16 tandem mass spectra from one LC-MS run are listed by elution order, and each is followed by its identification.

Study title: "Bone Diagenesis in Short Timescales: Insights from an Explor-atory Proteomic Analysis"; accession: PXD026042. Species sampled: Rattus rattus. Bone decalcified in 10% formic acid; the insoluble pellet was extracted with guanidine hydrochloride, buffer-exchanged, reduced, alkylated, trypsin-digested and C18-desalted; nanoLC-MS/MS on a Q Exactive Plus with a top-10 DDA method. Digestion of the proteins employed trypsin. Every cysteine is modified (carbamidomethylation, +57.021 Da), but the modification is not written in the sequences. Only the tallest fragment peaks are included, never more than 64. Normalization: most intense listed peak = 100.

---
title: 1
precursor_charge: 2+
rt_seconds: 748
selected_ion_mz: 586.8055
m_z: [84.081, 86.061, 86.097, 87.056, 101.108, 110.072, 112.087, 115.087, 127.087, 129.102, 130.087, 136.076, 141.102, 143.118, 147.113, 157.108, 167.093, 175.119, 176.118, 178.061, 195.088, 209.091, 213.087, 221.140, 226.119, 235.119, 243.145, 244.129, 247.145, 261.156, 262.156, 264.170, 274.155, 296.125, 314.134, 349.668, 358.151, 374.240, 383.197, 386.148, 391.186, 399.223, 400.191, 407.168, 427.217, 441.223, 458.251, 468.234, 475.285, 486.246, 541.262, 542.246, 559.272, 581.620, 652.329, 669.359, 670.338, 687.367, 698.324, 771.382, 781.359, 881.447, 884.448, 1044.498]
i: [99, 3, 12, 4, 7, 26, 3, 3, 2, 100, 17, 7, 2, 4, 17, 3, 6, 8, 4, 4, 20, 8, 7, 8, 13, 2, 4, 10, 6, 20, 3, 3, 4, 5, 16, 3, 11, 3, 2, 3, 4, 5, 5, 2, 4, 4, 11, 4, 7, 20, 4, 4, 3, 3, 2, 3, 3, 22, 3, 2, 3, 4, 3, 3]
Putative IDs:
* KYGHPDTLNK	99%
Mods: none
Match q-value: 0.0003
Protein match: Protein S100-A9 (S100a9, P50116)
Residues: 26-35
Measured neutral mass: 1171.596 Da
Order not fixed by the main ion series: K1-Y2, G3-H4, P5-D6
Fragment assignments: y1-H2O (129.102); K-NH3 immonium (84.081); H immonium (110.072); y6 (687.367); y2 (261.156); b4 (486.246); y1 (147.113); y1-NH3 (130.087); int(PDT) (314.134); L/I immonium (86.097); int(YGH) (358.151); a4 (458.251); y2-NH3 (244.129); y4 (475.285); Y immonium (136.076); a1 (101.108); int(PDT-H2O) (296.125); b7 2+ (400.191); int(PDTL) (427.217); N immonium (87.056); y8 (881.447); b4-H2O (468.234); int(PDTLN) (541.262); y2-H2O (243.145); y8 2+ (441.223); b2-H2O (274.155); b7-H2O 2+ (391.186); b6 (698.324); y6-NH3 (670.338); b7-H2O (781.359); y3 (374.240); y6-H2O (669.359); b6 2+ (349.668); a2 (264.170); int(GHPD) (407.168)

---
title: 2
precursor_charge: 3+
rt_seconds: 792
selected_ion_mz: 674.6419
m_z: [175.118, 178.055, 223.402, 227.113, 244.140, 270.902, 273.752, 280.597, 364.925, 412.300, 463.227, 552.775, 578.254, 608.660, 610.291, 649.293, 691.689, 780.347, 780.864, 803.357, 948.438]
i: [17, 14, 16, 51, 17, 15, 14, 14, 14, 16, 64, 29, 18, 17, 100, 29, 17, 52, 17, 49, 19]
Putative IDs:
* SRVSEEDDRGELADSNSR	90%
Mods: none
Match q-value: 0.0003
Protein match: Dentin matrix acidic phosphoprotein 1 (Dmp1, P98193)
Residues: 250-267
Measured neutral mass: 2020.904 Da
Order not fixed by the main ion series: S1-R2, V3-D7, G10-L12, S15-S17
Fragment assignments: y11 2+ (610.291); y4 (463.227); b14 2+ (780.347); b2-NH3 (227.113); b7 (803.357); y10 2+ (552.775); y6 (649.293); y9 (948.438); y5 (578.254); y1 (175.118); b2 (244.140)

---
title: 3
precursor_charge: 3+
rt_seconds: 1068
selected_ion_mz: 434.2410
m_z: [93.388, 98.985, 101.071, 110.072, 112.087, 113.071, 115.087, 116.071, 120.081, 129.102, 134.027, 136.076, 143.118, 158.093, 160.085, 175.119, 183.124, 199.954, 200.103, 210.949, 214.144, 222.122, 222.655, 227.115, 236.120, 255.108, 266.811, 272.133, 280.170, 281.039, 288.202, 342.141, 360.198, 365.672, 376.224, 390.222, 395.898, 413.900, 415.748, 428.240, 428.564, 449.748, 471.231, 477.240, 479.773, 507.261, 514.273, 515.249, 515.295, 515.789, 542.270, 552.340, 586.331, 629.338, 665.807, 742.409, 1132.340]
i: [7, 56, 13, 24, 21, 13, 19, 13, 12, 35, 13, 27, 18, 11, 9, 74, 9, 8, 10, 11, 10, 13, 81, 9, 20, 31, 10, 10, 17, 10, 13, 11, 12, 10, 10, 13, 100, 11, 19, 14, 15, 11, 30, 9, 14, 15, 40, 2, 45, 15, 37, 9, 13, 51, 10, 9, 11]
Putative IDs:
* DRAQALSDRIR	99%
Mods: none
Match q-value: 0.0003
Measured neutral mass: 1299.701 Da
Order not fixed by the main ion series: L6-S7
Fragment assignments: y10 3+ (395.898); y3 2+ (222.655); y1 (175.119); y5-NH3 (629.338); y9 2+ (515.295); a5 (514.273); b5 (542.270); b2-NH3 (255.108); b4 (471.231); R-NH3 immonium (112.087); b4 2+ (236.120); y7 2+ (415.748); y4 2+ (280.170); parent-NH3 3+ (428.564); b9 2+ (507.261); y8 2+ (479.773); parent-H2O 3+ (428.240); Q immonium (101.071); y2 (288.202); y1-NH3 (158.093); b2 (272.133); y3-NH3 2+ (214.144); int(AQ) (200.103); b4-H2O 2+ (227.115)

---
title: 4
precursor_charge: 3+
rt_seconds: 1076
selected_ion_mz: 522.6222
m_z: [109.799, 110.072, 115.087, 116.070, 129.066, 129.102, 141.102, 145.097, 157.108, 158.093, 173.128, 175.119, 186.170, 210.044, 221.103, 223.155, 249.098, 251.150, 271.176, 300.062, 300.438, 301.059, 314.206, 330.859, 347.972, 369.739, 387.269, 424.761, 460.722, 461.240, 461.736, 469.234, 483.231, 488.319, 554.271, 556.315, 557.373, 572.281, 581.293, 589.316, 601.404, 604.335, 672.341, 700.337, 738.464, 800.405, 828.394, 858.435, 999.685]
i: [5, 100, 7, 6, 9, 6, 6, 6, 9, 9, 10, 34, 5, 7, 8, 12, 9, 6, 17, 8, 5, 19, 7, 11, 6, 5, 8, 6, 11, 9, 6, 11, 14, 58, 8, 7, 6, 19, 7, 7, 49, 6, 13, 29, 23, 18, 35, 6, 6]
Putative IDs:
* RQEGTQQHITVLR	99%
Mods: none
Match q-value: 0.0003
Measured neutral mass: 1564.845 Da
Order not fixed by the main ion series: R1-T5, V11-L12
Fragment assignments: H immonium (110.072); y4 (488.319); y5 (601.404); b7 (828.394); y1 (175.119); b6 (700.337); y6 (738.464); b5 (572.281); a7 (800.405); y2-NH3 (271.176); b8 2+ (483.231); a6 (672.341); int(HI-CO) (223.155); y1-H2O (157.108); y1-NH3 (158.093); b5-H2O (554.271); y3 (387.269); int(ITV) (314.206); b10-H2O 2+ (581.293); int(HI) (251.150); y7-H2O 2+ (424.761); y6 2+ (369.739)

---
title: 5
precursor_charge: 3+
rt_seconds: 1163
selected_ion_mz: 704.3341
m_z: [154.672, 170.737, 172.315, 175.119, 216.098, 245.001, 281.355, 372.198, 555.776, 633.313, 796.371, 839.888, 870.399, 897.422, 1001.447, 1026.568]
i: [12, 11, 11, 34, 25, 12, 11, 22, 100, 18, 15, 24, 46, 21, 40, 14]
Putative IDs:
* SQRPLCGSDGRTYAQVCR	90%
Mods: only the fixed ones
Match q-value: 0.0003
Protein match: Kazal-type serine peptidase inhibitor domain 1 (Kazald1, F7FQ17)
Residues: 130-147
Measured neutral mass: 2109.980 Da
Order not fixed by the main ion series: S1-Q2, P4-D9, G10-R11, A14-C17
Fragment assignments: y9 2+ (555.776); y15 2+ (870.399); b9 (1001.447); y1 (175.119); b2 (216.098); b3 (372.198); y7 (897.422); y5 (633.313); y6 (796.371)

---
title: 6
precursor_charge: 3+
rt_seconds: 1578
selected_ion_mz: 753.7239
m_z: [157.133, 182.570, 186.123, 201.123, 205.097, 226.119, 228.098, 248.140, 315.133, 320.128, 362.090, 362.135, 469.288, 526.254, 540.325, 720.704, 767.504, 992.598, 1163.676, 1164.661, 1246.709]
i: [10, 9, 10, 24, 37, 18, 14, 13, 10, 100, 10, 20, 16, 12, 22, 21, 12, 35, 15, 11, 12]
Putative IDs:
* FGDLSSASAIM[Oxidation]GNPQVKAHGKK	90%
Mods: oxidation on M11
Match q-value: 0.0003
Protein match: Hemoglobin subunit beta-2 (P11517)
Residues: 46-67
Measured neutral mass: 2258.150 Da
Order not fixed by the main ion series: F1-G2, L4-M11, G12-N13, P14-K17, H19-K22
Fragment assignments: b3 (320.128); b2 (205.097); y9 (992.598); int(LS) (201.123); y5 (540.325); int(PQ) (226.119); y4 (469.288); y11 (1163.676); y12-CH4SO (1246.709); int(GK) (186.123)

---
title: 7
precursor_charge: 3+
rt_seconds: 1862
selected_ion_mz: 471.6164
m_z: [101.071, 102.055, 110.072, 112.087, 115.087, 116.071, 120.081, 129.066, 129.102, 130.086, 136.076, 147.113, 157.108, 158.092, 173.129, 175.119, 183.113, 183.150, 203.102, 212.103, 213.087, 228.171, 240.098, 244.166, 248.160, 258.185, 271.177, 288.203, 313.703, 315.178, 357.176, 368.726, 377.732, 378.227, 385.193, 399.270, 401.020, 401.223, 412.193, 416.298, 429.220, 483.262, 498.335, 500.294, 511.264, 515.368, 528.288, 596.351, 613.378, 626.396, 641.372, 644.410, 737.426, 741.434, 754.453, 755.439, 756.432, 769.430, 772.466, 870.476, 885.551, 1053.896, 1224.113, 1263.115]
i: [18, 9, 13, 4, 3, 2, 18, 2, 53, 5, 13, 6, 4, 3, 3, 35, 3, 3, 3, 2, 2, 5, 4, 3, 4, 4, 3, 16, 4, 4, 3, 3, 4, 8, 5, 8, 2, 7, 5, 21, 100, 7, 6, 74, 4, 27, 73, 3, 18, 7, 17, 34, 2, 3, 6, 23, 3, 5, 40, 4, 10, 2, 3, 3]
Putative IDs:
* RGTNVLQEVKLR	99%
Mods: none
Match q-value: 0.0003
Protein match: Cathepsin G (Ctsg, P17977)
Residues: 155-166
Measured neutral mass: 1411.827 Da
Order not fixed by the main ion series: R1-T3
Fragment assignments: b4 (429.220); a5 (500.294); b5 (528.288); y6 (772.466); y1 (175.119); y5 (644.410); y4 (515.368); y6-NH3 (755.439); y3 (416.298); Q immonium (101.071); a6 (613.378); b6 (641.372); y2 (288.203); y7 (885.551); E immonium (102.055); y3-NH3 (399.270); y6-NH3 2+ (378.227); a4 (401.223); y5-H2O (626.396); y4-NH3 (498.335); y6-H2O (754.453); b4-NH3 (412.193); int(VK) (228.171); b7 (769.430); y6-H2O 2+ (377.732); y5-H2O 2+ (313.703); b3 (315.178); R-NH3 immonium (112.087); y1-H2O (157.108); b5-NH3 (511.264); y4 2+ (258.185); a7 (741.434); b3 2+ (158.092); int(QEV) (357.176); y2-NH3 (271.177)

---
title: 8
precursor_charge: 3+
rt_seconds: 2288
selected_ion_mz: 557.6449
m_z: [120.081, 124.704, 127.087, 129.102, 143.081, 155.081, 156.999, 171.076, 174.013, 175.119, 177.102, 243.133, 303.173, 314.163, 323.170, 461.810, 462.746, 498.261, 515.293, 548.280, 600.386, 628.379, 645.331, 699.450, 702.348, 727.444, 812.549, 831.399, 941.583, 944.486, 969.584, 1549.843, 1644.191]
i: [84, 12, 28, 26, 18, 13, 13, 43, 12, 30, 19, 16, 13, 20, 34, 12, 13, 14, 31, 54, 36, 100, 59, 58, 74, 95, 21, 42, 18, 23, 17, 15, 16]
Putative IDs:
* SRGTLLVLEGPGTSQR	99%
Mods: none
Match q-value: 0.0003
Protein match: Thrombospondin-2 (Thbs2, D4A2G6)
Residues: 96-111
Measured neutral mass: 1669.913 Da
Order not fixed by the main ion series: S1-L5, G12-S14
Fragment assignments: b6 (628.379); b7 (727.444); y7 (702.348); y6 (645.331); a7 (699.450); y5 (548.280); y8 (831.399); a6 (600.386); y6 2+ (323.170); b5 (515.293); y1 (175.119); int(GP-CO) (127.087); y9 (944.486); y6-H2O 2+ (314.163); a9 (941.583); b9 (969.584); int(LE) (243.133); b5-NH3 (498.261); int(GP) (155.081); y2 (303.173)

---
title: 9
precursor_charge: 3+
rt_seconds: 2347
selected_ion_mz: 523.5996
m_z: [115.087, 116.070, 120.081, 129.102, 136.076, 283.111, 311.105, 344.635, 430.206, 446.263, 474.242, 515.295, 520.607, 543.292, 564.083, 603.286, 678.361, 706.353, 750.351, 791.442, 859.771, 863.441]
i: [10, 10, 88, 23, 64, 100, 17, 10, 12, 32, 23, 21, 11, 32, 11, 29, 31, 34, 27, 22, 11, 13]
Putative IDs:
* RSEGLYLFENGQR	99%
Mods: none
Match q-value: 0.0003
Protein match: C-type lectin domain family 11 member A (Clec11a, O88201)
Residues: 251-263
Measured neutral mass: 1567.777 Da
Order not fixed by the main ion series: R1-G4, N10-R13
Fragment assignments: F immonium (120.081); Y immonium (136.076); b6 (706.353); b5 (543.292); a6 (678.361); y5 (603.286); y6 (750.351); y4 (474.242); a5 (515.295); y7 (863.441); b4 (430.206)

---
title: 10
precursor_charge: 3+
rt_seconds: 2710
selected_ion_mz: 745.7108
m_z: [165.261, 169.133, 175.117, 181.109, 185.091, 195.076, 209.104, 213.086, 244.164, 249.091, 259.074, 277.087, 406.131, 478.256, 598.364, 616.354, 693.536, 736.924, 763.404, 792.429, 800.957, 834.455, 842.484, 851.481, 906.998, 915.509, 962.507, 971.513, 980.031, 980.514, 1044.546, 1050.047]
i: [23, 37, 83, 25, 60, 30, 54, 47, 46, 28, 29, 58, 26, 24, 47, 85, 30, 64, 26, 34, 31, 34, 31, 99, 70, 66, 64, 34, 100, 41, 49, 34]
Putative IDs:
* M[Oxidation]EEQTQQIRLQAEIFQAR	99%
Mods: oxidation on M1
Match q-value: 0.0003
Measured neutral mass: 2234.111 Da
Order not fixed by the main ion series: Q7-I8, R9-L10, E13-A17
Fragment assignments: y16 2+ (980.031); y14 2+ (851.481); y10 2+ (616.354); y1 (175.117); y15-NH3 2+ (906.998); y15 2+ (915.509); y12 2+ (736.924); y8 (962.507); b2 (277.087); y17 2+ (1044.546); y13-NH3 2+ (792.429); y16-NH3 2+ (971.513); y7 (834.455); y14-H2O 2+ (842.484); y13 2+ (800.957); b2-H2O (259.074); a2 (249.091); y6 (763.404); b3 (406.131)

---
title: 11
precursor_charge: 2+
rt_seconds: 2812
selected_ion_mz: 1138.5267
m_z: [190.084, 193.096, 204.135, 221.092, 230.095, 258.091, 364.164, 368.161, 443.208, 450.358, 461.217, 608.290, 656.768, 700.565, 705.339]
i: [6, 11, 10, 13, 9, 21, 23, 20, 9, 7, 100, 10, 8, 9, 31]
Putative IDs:
* GYFLGNDGKSCLSTAPFPCGK	90%
Mods: only the fixed ones
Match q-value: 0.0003
Protein match: Coagulation factor X (F10, Q63207)
Residues: 154-174
Measured neutral mass: 2275.039 Da
Order not fixed by the main ion series: G1-Y2, L4-A15, G20-K21
Fragment assignments: y4 (461.217); y6 (705.339); y3 (364.164); int(PC) (258.091); b3 (368.161); b2 (221.092); a2 (193.096); y2 (204.135); y5 (608.290); int(PC-CO) (230.095); y4-H2O (443.208)

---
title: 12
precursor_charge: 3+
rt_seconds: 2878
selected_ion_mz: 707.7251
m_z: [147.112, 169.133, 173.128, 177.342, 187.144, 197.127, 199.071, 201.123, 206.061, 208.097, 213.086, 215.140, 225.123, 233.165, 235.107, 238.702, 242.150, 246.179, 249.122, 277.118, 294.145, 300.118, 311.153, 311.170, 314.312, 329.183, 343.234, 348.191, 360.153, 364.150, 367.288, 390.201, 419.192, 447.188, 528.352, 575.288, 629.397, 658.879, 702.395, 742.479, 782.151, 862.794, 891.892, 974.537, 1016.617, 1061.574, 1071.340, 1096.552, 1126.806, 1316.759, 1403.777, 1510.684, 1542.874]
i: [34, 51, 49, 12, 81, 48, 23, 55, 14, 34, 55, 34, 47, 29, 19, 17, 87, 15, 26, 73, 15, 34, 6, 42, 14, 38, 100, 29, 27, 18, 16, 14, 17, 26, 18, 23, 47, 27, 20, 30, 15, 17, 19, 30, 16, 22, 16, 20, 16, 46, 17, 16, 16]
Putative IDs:
* LQSLFESPDFSKITGKPVK	99%
Mods: none
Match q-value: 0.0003
Protein match: Alpha-2 antiplasmin (Serpinf1, Q68G45)
Residues: 334-352
Measured neutral mass: 2120.153 Da
Order not fixed by the main ion series: L1-Q2, L4-E6, P8-K12, G15-K16
Fragment assignments: y3 (343.234); b2 (242.150); y6 (629.397); b2-NH3 (225.123); y12 (1316.759); b3-H2O (311.170); b3 (329.183); y1 (147.112); int(SPD) (300.118); y7 (742.479); int(SLF) (348.191); int(PDF) (360.153); y12 2+ (658.879); int(SPDF) (447.188); y13 2+ (702.395); int(FES) (364.150); y5 (528.352); y13 (1403.777); y2 (246.179); int(LFE) (390.201)

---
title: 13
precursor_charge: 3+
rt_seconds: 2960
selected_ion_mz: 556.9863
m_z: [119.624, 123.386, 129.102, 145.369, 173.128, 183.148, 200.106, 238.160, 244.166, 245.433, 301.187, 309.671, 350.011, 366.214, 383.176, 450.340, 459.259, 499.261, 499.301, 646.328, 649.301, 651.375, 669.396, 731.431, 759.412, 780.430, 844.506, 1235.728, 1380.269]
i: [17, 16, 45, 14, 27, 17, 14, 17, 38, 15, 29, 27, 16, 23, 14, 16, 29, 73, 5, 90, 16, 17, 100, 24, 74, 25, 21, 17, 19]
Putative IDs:
* AGRVDFILQPLGTGPK	90%
Mods: none
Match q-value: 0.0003
Protein match: Carboxypeptidase Z (Cpz, O54858)
Residues: 577-592
Measured neutral mass: 1667.937 Da
Order not fixed by the main ion series: A1-D5, L8-Q9, P10-L11, G12-T13, P15-K16
Fragment assignments: y7 (669.396); b6 (646.328); b7 (759.412); b5 (499.261); y1-H2O (129.102); y2 (244.166); y3 (301.187); y5 (459.259); y8-NH3 (780.430); y7-H2O (651.375)

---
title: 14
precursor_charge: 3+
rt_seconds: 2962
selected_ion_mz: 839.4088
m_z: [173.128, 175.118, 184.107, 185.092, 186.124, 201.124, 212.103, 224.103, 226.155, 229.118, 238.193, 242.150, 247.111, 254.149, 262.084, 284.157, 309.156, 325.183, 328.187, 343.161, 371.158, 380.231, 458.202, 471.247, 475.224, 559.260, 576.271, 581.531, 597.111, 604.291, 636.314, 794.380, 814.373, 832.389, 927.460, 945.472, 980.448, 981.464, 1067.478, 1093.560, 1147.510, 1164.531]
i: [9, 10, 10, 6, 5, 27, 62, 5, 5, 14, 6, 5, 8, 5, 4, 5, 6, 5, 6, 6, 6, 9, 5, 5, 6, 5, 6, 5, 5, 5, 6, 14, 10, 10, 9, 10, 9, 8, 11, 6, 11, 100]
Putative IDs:
* DIVM[Oxidation]TQGALPNPVPSGESASITCR	99%
Mods: oxidation on M4
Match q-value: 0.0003
Protein match: Ig-like domain-containing protein (Igkv2-112l1, A0A0G2K066)
Residues: 1-24
Measured neutral mass: 2515.205 Da
Order not fixed by the main ion series: D1-I2, Q6-A8, P10-V13, G16-E17, S18-A19, S20-C23
Fragment assignments: y11 (1164.531); int(PN) (212.103); a2 (201.124); b2 (229.118); y7 (794.380); y10 (1067.478); y11-NH3 (1147.510); b8 (832.389); int(PN-CO) (184.107); y1 (175.118); b9 (945.472); b8-H2O (814.373); y9 (980.448); b9-H2O (927.460); int(VM[Oxidation]) (247.111); int(PNP) (309.156); b3 (328.187); int(PS) (185.092); int(PSGE) (371.158); y5 (636.314); b4 (475.224); b5 (576.271); int(GAL) (242.150); int(TC) (262.084)

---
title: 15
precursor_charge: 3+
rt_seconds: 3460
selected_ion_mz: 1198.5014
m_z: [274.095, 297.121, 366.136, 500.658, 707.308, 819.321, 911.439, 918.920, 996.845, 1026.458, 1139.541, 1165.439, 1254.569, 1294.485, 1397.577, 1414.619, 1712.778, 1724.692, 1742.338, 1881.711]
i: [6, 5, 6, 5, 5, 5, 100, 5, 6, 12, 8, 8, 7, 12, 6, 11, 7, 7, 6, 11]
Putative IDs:
* VRDACGCCWECANLEGQLCDLDPSANFYGR	90%
Mods: only the fixed ones
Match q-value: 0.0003
Protein match: Kazal-type serine peptidase inhibitor domain 1 (Kazald1, F7FQ17)
Residues: 72-101
Measured neutral mass: 3592.482 Da
Order not fixed by the main ion series: V1-C7, C8-W9, C11-E15, G16-L18, P23-R30
Fragment assignments: y8 (911.439); b10 (1294.485); y9 (1026.458); y12 (1414.619); b15 (1881.711); b9 (1165.439); y10 (1139.541); y15 (1712.778); y11 (1254.569); y12-NH3 (1397.577); b7 (819.321)

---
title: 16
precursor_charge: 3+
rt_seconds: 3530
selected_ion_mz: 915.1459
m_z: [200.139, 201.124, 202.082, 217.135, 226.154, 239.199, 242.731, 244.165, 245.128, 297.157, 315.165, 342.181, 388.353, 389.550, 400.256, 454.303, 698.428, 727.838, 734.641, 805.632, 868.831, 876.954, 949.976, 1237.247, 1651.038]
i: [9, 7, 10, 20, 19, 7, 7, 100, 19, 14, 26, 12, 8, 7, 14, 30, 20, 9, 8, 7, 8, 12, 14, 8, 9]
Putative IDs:
* LSNLQQLHLDHNNLEEFPFPLPK	90%
Mods: none
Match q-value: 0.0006
Protein match: Osteomodulin (Omd, Q9Z1S7)
Residues: 140-162
Measured neutral mass: 2742.416 Da
Order not fixed by the main ion series: L1-S2, L4-E16, P18-F19, P20-L21, P22-K23
Fragment assignments: y2 (244.165); y4 (454.303); b3 (315.165); y6 (698.428); int(FP-CO) (217.135); int(FP) (245.128); y2-H2O (226.154); b16 2+ (949.976); b3-H2O (297.157); b15-NH3 2+ (876.954); int(PFP) (342.181); int(SN) (202.082); b2 (201.124)